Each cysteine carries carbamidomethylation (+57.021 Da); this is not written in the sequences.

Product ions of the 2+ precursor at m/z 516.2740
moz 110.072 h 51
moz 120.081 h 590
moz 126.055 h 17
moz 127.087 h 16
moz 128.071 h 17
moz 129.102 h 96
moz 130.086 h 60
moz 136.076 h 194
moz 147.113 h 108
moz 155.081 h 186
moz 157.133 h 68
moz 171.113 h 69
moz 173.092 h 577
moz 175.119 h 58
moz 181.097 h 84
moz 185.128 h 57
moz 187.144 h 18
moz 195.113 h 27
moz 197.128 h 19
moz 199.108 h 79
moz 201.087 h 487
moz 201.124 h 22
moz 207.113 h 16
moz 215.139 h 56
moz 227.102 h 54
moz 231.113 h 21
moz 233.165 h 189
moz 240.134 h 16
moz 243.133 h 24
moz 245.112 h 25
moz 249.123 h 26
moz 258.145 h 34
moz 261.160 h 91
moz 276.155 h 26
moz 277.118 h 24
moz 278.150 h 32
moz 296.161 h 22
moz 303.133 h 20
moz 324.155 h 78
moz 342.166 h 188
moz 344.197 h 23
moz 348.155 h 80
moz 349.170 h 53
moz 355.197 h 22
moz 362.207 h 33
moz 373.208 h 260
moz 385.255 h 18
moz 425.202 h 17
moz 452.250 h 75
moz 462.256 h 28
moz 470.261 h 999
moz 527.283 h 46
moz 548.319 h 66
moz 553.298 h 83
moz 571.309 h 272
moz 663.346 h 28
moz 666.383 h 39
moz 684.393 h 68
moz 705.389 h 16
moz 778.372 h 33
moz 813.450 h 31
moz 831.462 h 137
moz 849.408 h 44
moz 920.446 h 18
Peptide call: AEFLTPPEK [0.99]
Mods: none
Molecular formula: C48H74N10O15
Error: -0.1 ppm
Share of listed intensity explained: 79%
Cleavages seen: 7 of 8
Neutral mass: 1030.533 Da
Explained peaks:
120.081: Imm-F
129.102: y1-H2O
130.086: y1-NH3
147.113: y1
171.113: int(TP-CO)
173.092: a2
181.097: int(TP-H2O)
187.144: int(LT-CO)
195.113: int(PP)
197.128: int(LT-H2O)
199.108: int(TP)
201.087: b2
215.139: int(LT)
227.102: int(PE)
233.165: int(FL-CO)
249.123: int(EF-CO)
258.145: y2-H2O
261.160: int(FL)
276.155: y2
277.118: int(EF)
278.150: int(TPP-H2O)
296.161: int(TPP)
324.155: int(PPE)
344.197: int(FLT-H2O)
348.155: b3
355.197: y3-H2O
362.207: int(FLT)
373.208: y3
425.202: int(TPPE)
452.250: y4-H2O
470.261: y4
553.298: y5-H2O
571.309: y5
666.383: y6-H2O
684.393: y6
813.450: y7-H2O
831.462: y7

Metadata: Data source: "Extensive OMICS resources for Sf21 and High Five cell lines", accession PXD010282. Species listed for the study: Spodoptera frugiperda and Trichoplusia ni. Recorded for this sample: strain: Sf21; material: cells; extract: tryptic peptides, high pH reversed-phase prefractionated; method: MaxQuant Andromeda peak list, HCD FTMS. The proteins were cleaved with trypsin. Note that fragments of known charge are reported as if singly charged.